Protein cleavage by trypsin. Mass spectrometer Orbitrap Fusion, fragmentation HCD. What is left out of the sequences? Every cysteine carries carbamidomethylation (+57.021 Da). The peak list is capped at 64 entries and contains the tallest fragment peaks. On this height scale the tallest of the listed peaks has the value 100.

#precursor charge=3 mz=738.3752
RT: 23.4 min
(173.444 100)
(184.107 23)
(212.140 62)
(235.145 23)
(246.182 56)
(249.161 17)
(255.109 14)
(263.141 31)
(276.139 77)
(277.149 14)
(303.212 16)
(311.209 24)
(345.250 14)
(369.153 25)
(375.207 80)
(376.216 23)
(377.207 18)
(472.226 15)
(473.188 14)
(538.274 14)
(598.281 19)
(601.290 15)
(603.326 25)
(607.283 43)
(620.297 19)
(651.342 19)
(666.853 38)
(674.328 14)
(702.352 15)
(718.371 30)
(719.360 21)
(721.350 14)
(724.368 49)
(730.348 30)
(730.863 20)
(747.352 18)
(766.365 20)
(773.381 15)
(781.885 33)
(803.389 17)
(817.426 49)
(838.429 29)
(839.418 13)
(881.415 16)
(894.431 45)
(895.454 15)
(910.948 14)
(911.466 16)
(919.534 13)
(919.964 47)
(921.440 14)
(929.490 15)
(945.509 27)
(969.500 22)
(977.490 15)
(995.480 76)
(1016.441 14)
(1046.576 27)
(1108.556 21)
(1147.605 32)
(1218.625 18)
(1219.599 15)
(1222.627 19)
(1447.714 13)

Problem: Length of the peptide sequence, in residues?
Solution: Residues: 19.

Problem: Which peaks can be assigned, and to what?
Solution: 246.182 y2 +VK, 345.250 y3 +V, 603.326 y5 +EE, 718.371 y6 +D, 817.426 y7 +V, 945.509 y8 +K, 1046.576 y9 +T, 1147.605 y10 +T, 666.853 y12++ +NA, 1447.714 y13 +N(deam), 724.368 y13++, 781.885 y14++ +D, 838.429 y15++ +L, 919.964 y16++ +Y, 969.500 y17++ +V, 276.139 b2 +M(ox)K, 375.207 b3 +V, 538.274 b4 +Y, 651.342 b5 +L, 766.365 b6 +D, 881.415 b7 +N(deam), 773.381 y14-NH3++, 910.948 y16-H2O++, 212.140 b2-CH4SO, 311.209 b3-CH4SO, 235.145 internal VY-CO, 263.141 internal VY, 473.188 internal VDEE

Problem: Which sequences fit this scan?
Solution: M(ox)KVYLDN(deam)NATTKVDEEVVK
Chance of being right: 95%
Close rivals: nothing close

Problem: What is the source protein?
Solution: Cysteine desulfurase (nifS, D5RE20), residues 1 to 19.